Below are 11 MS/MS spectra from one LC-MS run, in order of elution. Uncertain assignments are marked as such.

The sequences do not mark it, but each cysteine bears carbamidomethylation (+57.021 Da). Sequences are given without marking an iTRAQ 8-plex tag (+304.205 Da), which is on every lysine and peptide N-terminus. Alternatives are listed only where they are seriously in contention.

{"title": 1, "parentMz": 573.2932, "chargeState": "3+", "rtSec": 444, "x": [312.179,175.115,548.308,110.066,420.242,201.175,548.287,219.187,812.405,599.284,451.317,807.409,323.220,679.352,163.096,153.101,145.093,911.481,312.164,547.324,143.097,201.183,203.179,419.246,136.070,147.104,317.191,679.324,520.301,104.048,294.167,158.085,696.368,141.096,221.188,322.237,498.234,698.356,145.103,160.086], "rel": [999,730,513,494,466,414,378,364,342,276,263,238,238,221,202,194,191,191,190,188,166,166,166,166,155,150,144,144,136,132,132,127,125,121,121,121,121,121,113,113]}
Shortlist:
  N[Deamidated]QMQVNVTADHR	99%
Modified residues: deamidation on N1
Calculated mass: 1716.8520 Da
Peak annotations:
312.179,y2
498.234,y4
599.284,y5
698.356,y6
812.405,y7
911.481,y8
420.242,b1
548.308,b2
679.352,b3
807.409,b4
294.167,y2-18
520.301,a2

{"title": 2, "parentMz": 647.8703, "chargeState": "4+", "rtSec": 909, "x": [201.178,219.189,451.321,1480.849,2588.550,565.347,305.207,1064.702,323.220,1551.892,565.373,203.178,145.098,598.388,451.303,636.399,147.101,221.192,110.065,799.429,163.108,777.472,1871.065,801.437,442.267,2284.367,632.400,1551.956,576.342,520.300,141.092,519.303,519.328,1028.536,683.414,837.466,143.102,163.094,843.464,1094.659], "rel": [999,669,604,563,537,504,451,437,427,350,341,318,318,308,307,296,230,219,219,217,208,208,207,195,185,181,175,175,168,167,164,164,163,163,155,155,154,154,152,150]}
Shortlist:
  VDLKTEADAATGGNANK isolated at M+1	50%
  VDLKTEADAATGGN[Deamidated]ANK	50%
Peak annotations under the best match:
451.321,y1
636.399,y3
519.303,b2
632.400,b3
1064.702,b4
683.414,b7^2
1480.849,b8
1551.892,b9

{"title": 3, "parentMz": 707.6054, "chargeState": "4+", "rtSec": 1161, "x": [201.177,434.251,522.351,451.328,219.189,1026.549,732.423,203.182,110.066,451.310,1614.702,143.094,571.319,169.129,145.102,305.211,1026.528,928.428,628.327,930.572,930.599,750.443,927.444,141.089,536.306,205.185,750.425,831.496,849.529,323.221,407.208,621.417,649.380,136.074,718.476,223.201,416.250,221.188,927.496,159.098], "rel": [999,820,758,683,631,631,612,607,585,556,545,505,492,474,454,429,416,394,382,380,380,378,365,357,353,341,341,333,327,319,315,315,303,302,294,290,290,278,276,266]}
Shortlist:
  EHGGQNVNNEDDFFSNPVAK isolated at M+1	20%
  EHGGQNVNN[Deamidated]EDDFFSNPVAK	20%
  EHGGQN[Deamidated]VNNEDDFFSNPVAK	20%
  EHGGQNVN[Deamidated]NEDDFFSNPVAK	15%
Peak annotations under the best match:
451.310,y1
522.351,y2
621.417,y3
718.476,y4
434.251,b1
571.319,b2
628.327,b3
407.208,b5^2
927.444,b6
1026.528,b7
305.211,intact tag

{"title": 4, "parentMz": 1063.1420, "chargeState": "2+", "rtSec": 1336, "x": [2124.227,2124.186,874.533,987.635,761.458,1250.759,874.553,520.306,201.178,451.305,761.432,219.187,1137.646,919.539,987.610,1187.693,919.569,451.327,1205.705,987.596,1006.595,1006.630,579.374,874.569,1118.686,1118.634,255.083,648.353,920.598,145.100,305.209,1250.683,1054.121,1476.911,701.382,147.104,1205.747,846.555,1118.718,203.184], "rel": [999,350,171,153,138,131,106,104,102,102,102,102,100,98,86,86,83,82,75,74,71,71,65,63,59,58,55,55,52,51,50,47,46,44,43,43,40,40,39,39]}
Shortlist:
  SQQLILMSPSGVQK isolated at M+1	99%
Modified residues: only the fixed ones
Calculated mass: 2123.2234 Da
Peak annotations:
579.374,y2
919.539,y6
1006.595,y7
1137.646,y8
1250.683,y9
520.306,b2
648.353,b3
761.458,b4
874.533,b5
987.610,b6
1118.634,b7
1205.705,b8
1187.693,b8-18
1054.121,precursor-17^2
2124.227,precursor

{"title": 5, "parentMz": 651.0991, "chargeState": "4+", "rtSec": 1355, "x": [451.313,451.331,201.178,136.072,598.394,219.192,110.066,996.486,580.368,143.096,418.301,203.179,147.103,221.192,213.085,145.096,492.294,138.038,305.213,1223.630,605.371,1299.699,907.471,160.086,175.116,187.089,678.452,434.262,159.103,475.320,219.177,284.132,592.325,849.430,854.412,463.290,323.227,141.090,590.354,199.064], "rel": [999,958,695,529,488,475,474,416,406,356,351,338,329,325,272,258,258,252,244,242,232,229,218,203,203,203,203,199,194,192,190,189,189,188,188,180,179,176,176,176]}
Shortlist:
  SAESTSEINPADGNPDIFK isolated at M+1	75%
  SAESTSEINPADGN[Deamidated]PDIFK	10%
Peak annotations under the best match:
451.313,y1
598.394,y2
463.290,b2
592.325,b3
996.486,b7
1223.630,b9
849.430,b6-18
305.213,intact tag

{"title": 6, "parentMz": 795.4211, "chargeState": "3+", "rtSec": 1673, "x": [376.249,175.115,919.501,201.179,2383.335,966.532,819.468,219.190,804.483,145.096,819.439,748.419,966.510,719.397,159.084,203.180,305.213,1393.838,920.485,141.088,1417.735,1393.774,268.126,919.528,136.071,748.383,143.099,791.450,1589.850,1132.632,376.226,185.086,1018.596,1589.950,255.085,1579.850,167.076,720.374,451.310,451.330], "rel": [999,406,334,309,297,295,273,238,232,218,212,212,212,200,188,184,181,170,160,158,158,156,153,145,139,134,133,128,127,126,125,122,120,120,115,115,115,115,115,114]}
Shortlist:
  APSMGAFPSTNVTVGTSLADR isolated at M+1	75%
Peak annotations:
919.501,y9
1417.735,y14
376.249,b1
748.383,b5
819.439,b6
966.510,b7
305.213,intact tag

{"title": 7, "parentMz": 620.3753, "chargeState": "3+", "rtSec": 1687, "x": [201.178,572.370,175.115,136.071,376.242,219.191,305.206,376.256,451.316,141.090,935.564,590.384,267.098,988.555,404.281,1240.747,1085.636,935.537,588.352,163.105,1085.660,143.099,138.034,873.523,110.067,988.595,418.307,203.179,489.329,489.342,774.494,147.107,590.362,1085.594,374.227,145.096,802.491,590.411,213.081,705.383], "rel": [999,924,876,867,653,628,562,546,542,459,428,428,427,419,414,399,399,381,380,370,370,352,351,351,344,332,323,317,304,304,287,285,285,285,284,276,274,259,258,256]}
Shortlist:
  AITLAPN[Deamidated]ATIVAVGSR	75%
Peak annotations:
588.352,y6
802.491,y8
873.523,y9
988.555,y10
1085.594,y11
376.256,b1
489.329,b2
590.384,b3
774.494,b5
572.370,b3-18

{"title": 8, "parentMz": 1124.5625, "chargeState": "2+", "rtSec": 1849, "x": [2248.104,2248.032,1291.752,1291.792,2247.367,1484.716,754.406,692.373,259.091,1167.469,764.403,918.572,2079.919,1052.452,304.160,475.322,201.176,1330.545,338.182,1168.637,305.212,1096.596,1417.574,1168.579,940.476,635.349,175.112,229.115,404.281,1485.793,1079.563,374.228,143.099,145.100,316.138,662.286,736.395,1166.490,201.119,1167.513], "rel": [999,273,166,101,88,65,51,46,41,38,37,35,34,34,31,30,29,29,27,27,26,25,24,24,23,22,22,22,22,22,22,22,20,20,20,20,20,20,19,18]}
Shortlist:
  STGVDGSGDVEANLATMYR isolated at M+1	25%
  STGVDGSGDVEAN[Deamidated]LATMYR	25%
Peak annotations under the best match:
338.182,y2
754.406,y6
764.403,b5
736.395,y6-18
305.212,intact tag

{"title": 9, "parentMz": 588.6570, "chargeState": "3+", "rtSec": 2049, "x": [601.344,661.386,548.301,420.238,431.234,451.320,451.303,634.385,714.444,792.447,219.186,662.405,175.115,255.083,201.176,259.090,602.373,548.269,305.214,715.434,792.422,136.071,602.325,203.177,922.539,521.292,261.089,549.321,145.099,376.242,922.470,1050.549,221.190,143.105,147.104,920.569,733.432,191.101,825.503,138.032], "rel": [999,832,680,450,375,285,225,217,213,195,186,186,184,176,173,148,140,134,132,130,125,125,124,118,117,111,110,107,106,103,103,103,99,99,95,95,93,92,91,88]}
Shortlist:
  DQIMEQLGLGGAAR isolated at M+1	75%
  DQIMEQ[Deamidated]LGLGGAAR	5%
Peak annotations under the best match:
431.234,y5
601.344,y7
420.238,b1
548.301,b2
661.386,b3
792.422,b4
261.089,internal ME
305.214,intact tag

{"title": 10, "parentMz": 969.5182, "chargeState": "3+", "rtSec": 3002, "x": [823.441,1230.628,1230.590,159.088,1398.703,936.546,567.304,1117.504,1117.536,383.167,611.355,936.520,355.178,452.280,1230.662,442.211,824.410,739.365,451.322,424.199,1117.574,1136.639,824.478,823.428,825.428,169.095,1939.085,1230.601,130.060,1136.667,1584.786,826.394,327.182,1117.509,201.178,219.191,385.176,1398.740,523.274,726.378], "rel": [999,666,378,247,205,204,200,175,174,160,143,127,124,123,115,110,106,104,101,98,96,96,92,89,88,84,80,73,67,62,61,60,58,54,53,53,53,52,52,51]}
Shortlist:
  FN[Deamidated]GNSYQLPAWSVSILPDCK isolated at M+1	85%
Modified residues: deamidation on N2
Calculated mass: 2904.4941 Da
Peak annotations:
451.322,y1
611.355,y2
726.378,y3
823.428,y4
936.520,y5
1136.639,y7
452.280,b1
567.304,b2
355.178,y3-17^2

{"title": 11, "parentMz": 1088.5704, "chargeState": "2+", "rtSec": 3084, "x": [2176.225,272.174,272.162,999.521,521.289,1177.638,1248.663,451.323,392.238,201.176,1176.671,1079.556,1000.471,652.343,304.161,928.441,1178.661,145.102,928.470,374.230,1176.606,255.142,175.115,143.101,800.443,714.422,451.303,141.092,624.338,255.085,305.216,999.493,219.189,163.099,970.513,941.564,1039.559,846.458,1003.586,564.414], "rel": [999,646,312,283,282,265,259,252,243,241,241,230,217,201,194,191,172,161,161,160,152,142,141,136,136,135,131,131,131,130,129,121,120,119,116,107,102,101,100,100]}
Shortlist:
  SEMFEAPSFMTLVEPR isolated at M+1	90%
Modified residues: only the fixed ones
Calculated mass: 2174.0695 Da
Peak annotations:
272.174,y2
714.422,y6
1079.556,y9
1176.606,y10
624.338,y11^2
392.238,b1
521.289,b2
928.441,b5
999.493,b6
255.142,y2-17
305.216,intact tag

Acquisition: The sample was sourced from Arachis hypogaea. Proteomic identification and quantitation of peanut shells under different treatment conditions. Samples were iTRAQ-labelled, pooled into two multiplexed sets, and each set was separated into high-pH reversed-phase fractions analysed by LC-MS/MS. Sample conditions: run type: fraction series; material: shell; extract: high-pH reversed-phase peptide fraction; itraq channels: mixed treatment conditions. Protease for the digest: trypsin. Data acquired on TripleTOF 5600.